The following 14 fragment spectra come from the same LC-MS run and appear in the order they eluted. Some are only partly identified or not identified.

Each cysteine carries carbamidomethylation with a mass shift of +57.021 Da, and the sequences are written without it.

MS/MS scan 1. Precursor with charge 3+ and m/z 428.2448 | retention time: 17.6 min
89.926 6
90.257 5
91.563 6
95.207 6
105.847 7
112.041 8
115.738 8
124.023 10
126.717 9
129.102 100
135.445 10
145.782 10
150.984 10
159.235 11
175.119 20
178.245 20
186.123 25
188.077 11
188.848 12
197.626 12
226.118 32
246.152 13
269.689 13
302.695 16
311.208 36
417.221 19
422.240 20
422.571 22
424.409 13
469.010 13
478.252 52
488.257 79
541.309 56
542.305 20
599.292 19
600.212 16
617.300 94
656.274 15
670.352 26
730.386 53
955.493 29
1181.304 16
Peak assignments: y1 175.12; y3 417.22; y4 488.26; y5 617.30; y6 730.39; y8 955.49; y8^2 478.25; y5-18 599.29; b3-17 311.21; prec-18^3 422.24; prec-17^3 422.57; internal-PQ 226.12
Candidate: KAKPQIEANQR
How sure: 0.99
Close rivals: none found
Bond coverage: 6 of 10

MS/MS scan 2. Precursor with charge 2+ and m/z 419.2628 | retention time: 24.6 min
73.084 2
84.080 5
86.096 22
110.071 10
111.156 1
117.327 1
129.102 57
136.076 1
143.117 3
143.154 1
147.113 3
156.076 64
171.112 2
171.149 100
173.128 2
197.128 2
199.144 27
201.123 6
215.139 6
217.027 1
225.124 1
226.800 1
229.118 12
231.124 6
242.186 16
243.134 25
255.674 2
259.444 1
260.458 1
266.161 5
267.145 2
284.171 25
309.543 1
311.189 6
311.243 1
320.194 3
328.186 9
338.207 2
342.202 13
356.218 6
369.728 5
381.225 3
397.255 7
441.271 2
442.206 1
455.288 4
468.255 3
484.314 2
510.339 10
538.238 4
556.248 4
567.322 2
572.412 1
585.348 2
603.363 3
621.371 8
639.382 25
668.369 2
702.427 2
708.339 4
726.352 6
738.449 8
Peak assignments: y1 156.08; y2 284.17; y3 397.26; y4 510.34; y4^2 255.67; y5 639.38; y5^2 320.19; y6 738.45; y6^2 369.73; b2 199.14; b3 328.19; b4 441.27; y2-18 266.16; y2-17 267.15; y5-18 621.37; y5-18^2 311.19; a2 171.15; internal-VE-28 201.12; internal-EL-28 215.14; internal-EL-18 225.12; internal-VE 229.12; internal-IK 242.19; internal-EL 243.13; internal-ELI-18 338.21; internal-VEL 342.20; internal-ELI 356.22; internal-VELI 455.29; internal-ELIK 484.31; imm K-17 84.08; imm L/I 86.10; imm H 110.07
Candidate: VVELIKH
How sure: 0.99
Close rivals: none found
Bond coverage: 6 of 6

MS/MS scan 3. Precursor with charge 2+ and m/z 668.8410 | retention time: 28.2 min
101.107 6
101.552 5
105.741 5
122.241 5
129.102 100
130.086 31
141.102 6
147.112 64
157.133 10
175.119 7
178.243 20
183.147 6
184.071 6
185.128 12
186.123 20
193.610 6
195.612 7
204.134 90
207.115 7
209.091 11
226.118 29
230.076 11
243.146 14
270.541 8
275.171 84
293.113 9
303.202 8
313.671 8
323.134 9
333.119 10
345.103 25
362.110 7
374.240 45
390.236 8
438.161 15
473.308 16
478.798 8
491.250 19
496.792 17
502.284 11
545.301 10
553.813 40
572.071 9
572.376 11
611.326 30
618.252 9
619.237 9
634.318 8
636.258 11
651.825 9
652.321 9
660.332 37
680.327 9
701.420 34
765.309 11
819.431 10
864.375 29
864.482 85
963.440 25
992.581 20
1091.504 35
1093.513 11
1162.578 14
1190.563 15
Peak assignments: y1 147.11; y2 204.13; y3 275.17; y4 374.24; y5 473.31; y6 572.38; y7 701.42; y8 864.48; y9 992.58; y9^2 496.79; y10^2 553.81; y11^2 611.33; b3 345.10; b5 636.26; b6 765.31; b7 864.38; b8 963.44; b11 1190.56; y1-18 129.10; y1-17 130.09; y2-18 186.12; y10-17^2 545.30; b5-18 618.25; b5-17 619.24; a11 1162.58; prec-17^2 660.33; internal-N[+0.9840]N 230.08; internal-NK 243.15; internal-YE 293.11; internal-YEVV 491.25; imm K 101.11
Candidate: DN[+0.9840]NKYEVVVAGK
How sure: 0.60
Close rivals: DNN[+0.9840]KYEVVVAGK - 0.35
Positional isomers that this scan does not fully resolve.

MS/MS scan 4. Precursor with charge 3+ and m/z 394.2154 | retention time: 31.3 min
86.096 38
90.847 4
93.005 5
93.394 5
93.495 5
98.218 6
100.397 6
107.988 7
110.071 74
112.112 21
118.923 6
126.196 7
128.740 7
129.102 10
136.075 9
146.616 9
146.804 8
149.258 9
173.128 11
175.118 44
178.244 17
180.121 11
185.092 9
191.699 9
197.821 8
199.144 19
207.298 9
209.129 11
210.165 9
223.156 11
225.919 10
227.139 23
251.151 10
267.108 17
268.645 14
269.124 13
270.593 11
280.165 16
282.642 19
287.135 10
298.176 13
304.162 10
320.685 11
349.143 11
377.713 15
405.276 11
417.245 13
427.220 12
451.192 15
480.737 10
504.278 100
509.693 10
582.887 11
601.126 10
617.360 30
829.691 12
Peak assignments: y1 175.12; y2 304.16; y3 417.25; y3^2 209.13; y4 504.28; y5 617.36; y6^2 377.71; b2 227.14; b3 298.18; b4 427.22; b5^2 282.64; y2-17 287.14; b3-18 280.17; a1 112.11; a2 199.14; internal-HL-28 223.16; internal-HL 251.15; internal-EH 267.11; imm L/I 86.10; imm H 110.07
Candidate: [+26.0157]-ISAEHLSIER
How sure: 0.85
Close rivals: none of these - 0.15
Bond coverage: 8 of 9

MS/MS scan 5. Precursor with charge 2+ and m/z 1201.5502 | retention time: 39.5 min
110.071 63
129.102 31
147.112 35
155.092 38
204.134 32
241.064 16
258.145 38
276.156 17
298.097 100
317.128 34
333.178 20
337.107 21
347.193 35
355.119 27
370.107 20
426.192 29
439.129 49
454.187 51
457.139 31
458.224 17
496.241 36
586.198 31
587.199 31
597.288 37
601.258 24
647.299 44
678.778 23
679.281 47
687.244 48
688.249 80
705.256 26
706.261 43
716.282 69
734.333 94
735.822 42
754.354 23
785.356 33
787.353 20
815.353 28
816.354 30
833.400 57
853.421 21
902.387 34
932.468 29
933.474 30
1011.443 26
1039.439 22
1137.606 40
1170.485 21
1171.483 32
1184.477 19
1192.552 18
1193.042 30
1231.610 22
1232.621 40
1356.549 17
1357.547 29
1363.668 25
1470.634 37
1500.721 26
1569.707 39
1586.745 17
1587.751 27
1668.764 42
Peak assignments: y1 147.11; y2 276.16; y3 347.19; y6 647.30; y7 734.33; y8 833.40; y9 932.47; y12 1231.61; y15 1586.75; b2 298.10; b3 355.12; b4 454.19; b5 601.26; b6 716.28; b7 815.35; b8 902.39; b9 1039.44; b10 1170.49; b12 1356.55; b12^2 678.78; y1-18 129.10; y2-18 258.15; y4-18 458.22; b3-18 337.11; a4 426.19; a7 787.35; a9 1011.44; internal-CGV 317.13; imm H 110.07; b12^2 iso1 679.28; b7 iso1 816.35; y9 iso1 933.47; b10 iso1 1171.48; y12 iso1 1232.62; b12 iso1 1357.55; y15 iso1 1587.75
Candidate: HCGVFDVSHMGEIVVSGNEAEK at M+1
How sure: 0.99
Close rivals: none found
Bond coverage: 17 of 21

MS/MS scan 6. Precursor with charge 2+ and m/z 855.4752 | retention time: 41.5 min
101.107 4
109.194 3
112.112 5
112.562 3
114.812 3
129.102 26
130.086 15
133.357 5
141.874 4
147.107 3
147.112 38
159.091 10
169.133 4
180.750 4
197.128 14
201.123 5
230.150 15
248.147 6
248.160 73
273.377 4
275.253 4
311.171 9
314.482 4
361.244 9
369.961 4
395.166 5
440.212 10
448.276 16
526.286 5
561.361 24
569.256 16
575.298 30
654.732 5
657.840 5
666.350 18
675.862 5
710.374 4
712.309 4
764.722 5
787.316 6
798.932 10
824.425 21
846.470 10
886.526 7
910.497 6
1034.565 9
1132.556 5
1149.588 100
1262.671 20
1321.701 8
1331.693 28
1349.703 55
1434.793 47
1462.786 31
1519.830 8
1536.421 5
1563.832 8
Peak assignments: y1 147.11; y2 248.16; y3 361.24; y4 448.28; y5 561.36; y8 886.53; b2 197.13; b3 311.17; b4 440.21; b5 569.26; b7 824.43; b9 1034.57; b10 1149.59; b10^2 575.30; b11 1262.67; b12 1349.70; b13 1462.79; b14 1563.83; y1-18 129.10; y1-17 130.09; y2-18 230.15; b10-17 1132.56; b12-18 1331.69; b12-18^2 666.35; a1 112.11; a2 169.13; a12 1321.70; a13 1434.79; prec-18^2 846.47; internal-IS 201.12; internal-PIDIS 526.29; imm K 101.11
Candidate: [+26.0157]-IGNEEVRPIDISITK
How sure: 0.75
Close rivals: none of these - 0.25

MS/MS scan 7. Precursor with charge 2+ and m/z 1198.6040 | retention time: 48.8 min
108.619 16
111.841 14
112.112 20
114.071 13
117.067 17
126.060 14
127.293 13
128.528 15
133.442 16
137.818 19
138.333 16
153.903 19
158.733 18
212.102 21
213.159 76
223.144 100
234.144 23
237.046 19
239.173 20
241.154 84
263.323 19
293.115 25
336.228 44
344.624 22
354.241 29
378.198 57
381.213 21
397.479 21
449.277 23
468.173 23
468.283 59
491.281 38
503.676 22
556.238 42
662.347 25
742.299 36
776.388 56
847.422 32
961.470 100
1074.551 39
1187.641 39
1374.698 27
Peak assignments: y2 234.14; y4 378.20; y5 491.28; y7 662.35; y8 776.39; y9 847.42; y10 961.47; y11 1074.55; y12 1187.64; b2 241.15; b3 354.24; b4 468.28; b2-18 223.14; b3-18 336.23; a1 112.11; a2 213.16; internal-NP 212.10; internal-PASDNA 556.24
Candidate: [+26.0157]-ITINPASDNAADIINANGNIGSSK
How sure: 0.90
Close rivals: none found
Bond coverage: 12 of 23

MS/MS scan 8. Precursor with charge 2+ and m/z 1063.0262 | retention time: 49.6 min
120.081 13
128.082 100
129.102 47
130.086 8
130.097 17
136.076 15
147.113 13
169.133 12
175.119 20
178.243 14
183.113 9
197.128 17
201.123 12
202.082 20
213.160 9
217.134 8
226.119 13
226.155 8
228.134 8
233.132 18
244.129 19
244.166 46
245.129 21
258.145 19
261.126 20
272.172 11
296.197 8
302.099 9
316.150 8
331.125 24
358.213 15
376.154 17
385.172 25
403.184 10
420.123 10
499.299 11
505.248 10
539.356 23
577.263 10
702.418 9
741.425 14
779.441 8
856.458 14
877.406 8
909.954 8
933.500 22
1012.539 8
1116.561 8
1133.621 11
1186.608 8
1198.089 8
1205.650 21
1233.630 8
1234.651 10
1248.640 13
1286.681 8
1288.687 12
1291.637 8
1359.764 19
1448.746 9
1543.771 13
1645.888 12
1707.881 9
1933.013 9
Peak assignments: y1 147.11; y7 702.42; y10 933.50; y12 1133.62; y13 1248.64; b2 202.08; b3 331.13; y1-18 129.10; y1-17 130.09; imm F 120.08
Candidate: SNEIN[+0.9840]GFLDSIGSSAIQGSVK at M+1
How sure: 0.85
Close rivals: none of these - 0.15
Bond coverage: 7 of 20

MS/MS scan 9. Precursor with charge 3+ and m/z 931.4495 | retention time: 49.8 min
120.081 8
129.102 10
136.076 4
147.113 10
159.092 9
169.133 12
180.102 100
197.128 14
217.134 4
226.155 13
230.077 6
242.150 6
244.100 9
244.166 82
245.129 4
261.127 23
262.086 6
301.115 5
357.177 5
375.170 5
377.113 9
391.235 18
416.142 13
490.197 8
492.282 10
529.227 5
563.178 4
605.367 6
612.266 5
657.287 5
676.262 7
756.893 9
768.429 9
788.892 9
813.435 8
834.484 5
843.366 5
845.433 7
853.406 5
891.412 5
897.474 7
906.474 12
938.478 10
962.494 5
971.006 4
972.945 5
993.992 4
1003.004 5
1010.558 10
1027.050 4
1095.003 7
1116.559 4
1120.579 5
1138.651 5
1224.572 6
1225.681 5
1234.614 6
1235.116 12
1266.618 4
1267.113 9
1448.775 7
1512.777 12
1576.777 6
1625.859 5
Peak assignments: y1 147.11; y2 244.17; y3 391.24; y4 492.28; y5 605.37; y6 768.43; y7 897.47; y8 1010.56; y9 1138.65; y10 1225.68; y13 1576.78; y13^2 788.89; y14^2 845.43; y15^2 938.48; y18^2 1116.56; y21^2 1266.62; b2 261.13; b3 375.17; b4 490.20; b6 676.26; y1-18 129.10; y2-18 226.16; y16-17^2 993.99; b2-64 197.13; b6-64 612.27; b8-64 853.41; internal-FP-28 217.13; internal-ND 230.08; internal-LQ 242.15; internal-FP 245.13; internal-M[+15.9949]N 262.09; internal-NDA 301.12; internal-DLQ 357.18; internal-M[+15.9949]ND 377.11; internal-NDAD 416.14; imm F 120.08; imm Y 136.08; imm W 159.09; y21^2 iso1 1267.11
Candidate: LM[+15.9949]NDADLQWLGM[+31.9898]MSKLEYLTFPK
How sure: 0.45
Close rivals: LM[+15.9949]NDADLQWLGMM[+31.9898]SKLEYLTFPK - 0.45
Positional isomers that this scan does not fully resolve.

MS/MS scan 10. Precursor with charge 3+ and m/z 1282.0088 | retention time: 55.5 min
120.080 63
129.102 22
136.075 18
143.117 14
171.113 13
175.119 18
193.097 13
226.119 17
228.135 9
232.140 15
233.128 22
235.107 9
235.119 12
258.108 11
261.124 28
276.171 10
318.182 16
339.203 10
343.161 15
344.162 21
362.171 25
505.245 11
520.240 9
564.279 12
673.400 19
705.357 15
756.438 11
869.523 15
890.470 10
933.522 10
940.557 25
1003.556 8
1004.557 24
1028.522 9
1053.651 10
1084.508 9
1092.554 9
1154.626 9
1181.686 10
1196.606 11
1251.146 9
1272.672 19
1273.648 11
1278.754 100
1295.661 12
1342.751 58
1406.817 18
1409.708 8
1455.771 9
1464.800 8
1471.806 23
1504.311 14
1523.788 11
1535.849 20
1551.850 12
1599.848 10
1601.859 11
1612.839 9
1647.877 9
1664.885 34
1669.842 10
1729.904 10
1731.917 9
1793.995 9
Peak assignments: y1 175.12; y2 232.14; y7 673.40; y9 933.52; y10 1004.56; y13 1342.75; y15 1599.85; b2 171.11; b3 318.18; b15 1612.84; b22^2 1251.15; b26^2 1455.77; y8-64 756.44; y9-64 869.52; y10-64 940.56; y13-64 1278.75; y14-64 1406.82; y15-64 1535.85; a2 143.12; internal-PQI 339.20; internal-PYT-18 344.16; internal-PYT 362.17; internal-PYTSA 520.24; internal-PHTDI 564.28; imm F 120.08; imm Y 136.08
Candidate: GLFPYTSAPHTDILVNLFKEEQPQIALM[+15.9949]GATVIGR at M+1
How sure: 0.75
Close rivals: GLFPYTSAPHTDILVN[+0.9840]LFKEEQPQIALM[+15.9949]GATVIGR - 0.10; none of these - 0.15
Deamidation and a 13C precursor both add about 1 Da.

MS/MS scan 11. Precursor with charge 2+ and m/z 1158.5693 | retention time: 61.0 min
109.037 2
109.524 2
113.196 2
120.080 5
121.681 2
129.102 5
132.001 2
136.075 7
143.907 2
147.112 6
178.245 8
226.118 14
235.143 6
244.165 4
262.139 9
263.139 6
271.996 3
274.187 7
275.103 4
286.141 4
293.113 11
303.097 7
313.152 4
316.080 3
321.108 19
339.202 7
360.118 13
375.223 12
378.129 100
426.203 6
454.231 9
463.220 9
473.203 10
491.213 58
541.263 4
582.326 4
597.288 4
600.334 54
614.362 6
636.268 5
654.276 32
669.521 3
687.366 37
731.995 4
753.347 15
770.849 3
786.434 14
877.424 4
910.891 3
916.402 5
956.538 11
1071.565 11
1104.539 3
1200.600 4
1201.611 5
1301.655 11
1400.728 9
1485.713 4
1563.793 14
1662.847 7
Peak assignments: y1 147.11; y2 262.14; y3 375.22; y5 600.33; y6 687.37; y7 786.43; y9 956.54; y10 1071.57; y11 1200.60; y12 1301.66; y13 1400.73; y14 1563.79; y15 1662.85; b2 321.11; b3 378.13; b4 491.21; b5 654.28; b6 753.35; b7 916.40; y1-18 129.10; y5-18 582.33; b2-18 303.10; b3-18 360.12; b4-18 473.20; b5-18 636.27; a2 293.11; a4 463.22; internal-PQ 226.12; internal-YV-28 235.14; internal-YV 263.14; internal-DGL 286.14; internal-SPQ 313.15; internal-PQI 339.20; internal-YVY 426.20; internal-PQID 454.23; imm Y 136.08; y11 iso1 1201.61
Candidate: [+42.0106]-DYGLYVYVTEDGLVSPQIDK
How sure: 0.40
Close rivals: [+42.0106]-DYGLYVYVTEDGIVSPQIDK - 0.40; none of these - 0.20
I/L variants: identical fragment masses.

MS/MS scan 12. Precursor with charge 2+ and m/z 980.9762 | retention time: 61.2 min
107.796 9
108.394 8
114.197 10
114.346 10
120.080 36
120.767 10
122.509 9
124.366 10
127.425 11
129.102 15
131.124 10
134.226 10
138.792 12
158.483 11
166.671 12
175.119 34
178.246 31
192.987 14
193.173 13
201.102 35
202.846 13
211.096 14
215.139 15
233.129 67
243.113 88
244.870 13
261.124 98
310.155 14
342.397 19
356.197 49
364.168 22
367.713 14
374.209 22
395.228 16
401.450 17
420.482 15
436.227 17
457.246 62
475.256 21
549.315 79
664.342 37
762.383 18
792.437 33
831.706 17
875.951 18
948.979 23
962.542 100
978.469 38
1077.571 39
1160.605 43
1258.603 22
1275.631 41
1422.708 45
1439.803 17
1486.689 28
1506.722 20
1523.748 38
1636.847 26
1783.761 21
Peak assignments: y1 175.12; y3 436.23; y4 549.32; y5 664.34; y6 792.44; y8 962.54; y9 1077.57; y12 1486.69; b2 261.12; b3 374.21; b4 475.26; y10-64 1160.61; y11-64 1275.63; y12-64 1422.71; y13-64 1523.75; b2-18 243.11; b3-18 356.20; b4-18 457.25; a2 233.13; prec-64^2 948.98; internal-LT 215.14; imm F 120.08
Candidate: [+26.0157]-FSLTFDM[+15.9949]DGLKDLFNR
How sure: 0.90
Close rivals: none found
Bond coverage: 10 of 15

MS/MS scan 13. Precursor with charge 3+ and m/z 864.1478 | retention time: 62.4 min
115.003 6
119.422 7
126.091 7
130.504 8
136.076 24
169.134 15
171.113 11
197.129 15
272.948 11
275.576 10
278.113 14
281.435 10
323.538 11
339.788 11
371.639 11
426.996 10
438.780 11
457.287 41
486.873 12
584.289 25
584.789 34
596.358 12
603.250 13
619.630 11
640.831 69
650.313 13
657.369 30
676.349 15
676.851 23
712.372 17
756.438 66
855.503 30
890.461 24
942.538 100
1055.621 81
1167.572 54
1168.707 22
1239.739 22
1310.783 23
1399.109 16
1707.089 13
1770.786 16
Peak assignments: y4 457.29; y6 657.37; y7 756.44; y8 855.50; y9 942.54; y10 1055.62; y11 1168.71; y12 1239.74; y13 1310.78; b1 171.11; b7 890.46; b9 1167.57; b9^2 584.29; b10^2 640.83; b11^2 676.35; internal-YN 278.11; imm Y 136.08; b9^2 iso1 584.79; b11^2 iso1 676.85
Candidate: [+42.0106]-KYNIDTIYNLAALLSVVAEGKPR
How sure: 0.90
Close rivals: none found
Bond coverage: 12 of 22

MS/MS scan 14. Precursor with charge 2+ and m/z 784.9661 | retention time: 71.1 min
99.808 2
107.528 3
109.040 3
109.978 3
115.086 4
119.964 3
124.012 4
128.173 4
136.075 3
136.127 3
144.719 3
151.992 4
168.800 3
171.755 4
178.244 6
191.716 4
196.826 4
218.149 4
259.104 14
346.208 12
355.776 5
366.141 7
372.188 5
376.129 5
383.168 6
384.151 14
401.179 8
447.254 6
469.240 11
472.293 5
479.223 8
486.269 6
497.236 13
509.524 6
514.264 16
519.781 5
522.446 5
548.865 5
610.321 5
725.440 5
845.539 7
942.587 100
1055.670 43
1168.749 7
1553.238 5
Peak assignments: -
Candidate: no reliable match

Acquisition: organism=Prevotella intermedia ATCC 25611 = DSM 20706. Conditions of this sample: strain: ATCC 25611; medium: brain-heart infusion and tryptic soy broth with hemin, vitamin K and cysteine; time: 24 h growth. Proteolysis was carried out with trypsin. Source instrument: Orbitrap Fusion Lumos.